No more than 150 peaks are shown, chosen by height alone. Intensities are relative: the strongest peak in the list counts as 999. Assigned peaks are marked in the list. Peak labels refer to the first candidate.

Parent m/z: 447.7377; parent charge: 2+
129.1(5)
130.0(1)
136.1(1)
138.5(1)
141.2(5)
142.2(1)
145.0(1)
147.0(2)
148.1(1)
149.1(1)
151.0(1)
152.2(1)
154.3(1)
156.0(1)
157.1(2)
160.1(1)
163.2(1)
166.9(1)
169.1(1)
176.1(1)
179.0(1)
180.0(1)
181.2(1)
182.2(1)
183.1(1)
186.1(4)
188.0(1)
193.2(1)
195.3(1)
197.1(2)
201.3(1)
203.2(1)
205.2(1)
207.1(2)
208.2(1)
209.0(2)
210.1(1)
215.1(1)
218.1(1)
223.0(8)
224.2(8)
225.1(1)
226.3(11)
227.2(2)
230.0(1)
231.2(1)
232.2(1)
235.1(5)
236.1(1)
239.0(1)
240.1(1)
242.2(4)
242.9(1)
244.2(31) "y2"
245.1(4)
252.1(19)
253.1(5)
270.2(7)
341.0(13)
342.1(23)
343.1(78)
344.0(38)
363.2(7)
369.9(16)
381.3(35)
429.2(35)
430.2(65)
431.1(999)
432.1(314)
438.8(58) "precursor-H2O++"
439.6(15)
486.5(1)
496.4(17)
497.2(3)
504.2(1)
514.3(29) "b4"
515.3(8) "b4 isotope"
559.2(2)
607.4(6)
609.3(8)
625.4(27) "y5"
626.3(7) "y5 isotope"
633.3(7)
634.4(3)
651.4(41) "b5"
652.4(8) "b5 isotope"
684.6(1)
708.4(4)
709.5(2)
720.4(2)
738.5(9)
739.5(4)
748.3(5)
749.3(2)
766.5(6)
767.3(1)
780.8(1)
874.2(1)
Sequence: [Formyl]-KLEDHPK, doubtful; alternatively K[Formyl]LEDHPK, doubtful
The peaks do not settle the modification site.

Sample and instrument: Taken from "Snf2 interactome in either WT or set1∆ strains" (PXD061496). The sample under study is from Saccharomyces cerevisiae. Experimental condition: material: Snf2-GFP affinity purification; extract: GFP nanobody pull-down, in-gel trypsin digest. The digestion used trypsin. Source instrument: Orbitrap Fusion. Fragment m/z values are accurate only to about 0.5.